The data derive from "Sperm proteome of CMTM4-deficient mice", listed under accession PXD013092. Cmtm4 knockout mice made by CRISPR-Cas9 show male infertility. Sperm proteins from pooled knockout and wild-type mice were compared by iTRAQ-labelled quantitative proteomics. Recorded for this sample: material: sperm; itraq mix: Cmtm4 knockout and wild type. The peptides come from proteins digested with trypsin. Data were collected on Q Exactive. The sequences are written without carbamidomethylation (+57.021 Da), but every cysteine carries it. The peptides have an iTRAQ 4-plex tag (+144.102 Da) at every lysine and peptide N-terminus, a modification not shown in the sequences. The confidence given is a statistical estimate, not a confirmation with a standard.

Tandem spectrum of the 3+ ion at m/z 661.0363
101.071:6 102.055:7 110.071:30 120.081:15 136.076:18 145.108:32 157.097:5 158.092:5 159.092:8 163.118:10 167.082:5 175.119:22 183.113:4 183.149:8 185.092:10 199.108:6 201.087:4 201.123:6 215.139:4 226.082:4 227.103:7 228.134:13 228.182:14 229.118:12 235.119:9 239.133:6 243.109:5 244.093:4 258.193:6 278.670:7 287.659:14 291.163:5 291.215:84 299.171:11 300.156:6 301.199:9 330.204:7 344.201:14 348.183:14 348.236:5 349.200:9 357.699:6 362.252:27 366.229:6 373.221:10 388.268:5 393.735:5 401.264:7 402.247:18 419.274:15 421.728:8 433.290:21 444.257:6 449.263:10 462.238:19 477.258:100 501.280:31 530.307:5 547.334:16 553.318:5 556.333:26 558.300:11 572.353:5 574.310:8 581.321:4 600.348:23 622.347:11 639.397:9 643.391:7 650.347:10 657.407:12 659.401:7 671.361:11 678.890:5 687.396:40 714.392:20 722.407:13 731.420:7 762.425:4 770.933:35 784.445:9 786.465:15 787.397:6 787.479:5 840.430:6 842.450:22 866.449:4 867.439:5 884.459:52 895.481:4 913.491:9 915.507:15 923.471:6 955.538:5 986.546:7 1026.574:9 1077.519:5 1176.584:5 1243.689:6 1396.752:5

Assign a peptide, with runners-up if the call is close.
IDQVNQLLELDHQK - very high

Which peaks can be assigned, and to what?
imm. Q 101.071
imm. E 102.055
imm. H 110.071
intact tag 145.108
b1+ 258.193
y3++ 278.670
y1+ 291.215
b2+ 373.221
y2-H2O+ 401.264
y2-NH3+ 402.247
y2+ 419.274
b3+ 501.280
y3+ 556.333
a4+ 572.353
b4+ 600.348
y4+ 671.361
b5+ 714.392
y5+ 784.445
b6+ 842.450
y6-H2O+ 895.481
y6+ 913.491
b7+ 955.538
y7+ 1026.574

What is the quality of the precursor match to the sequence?
The m/z should be 661.0367 in theory, so the error is -0.7 ppm.

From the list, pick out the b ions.
b1, b2, b3, b4, b5, b6 and b7.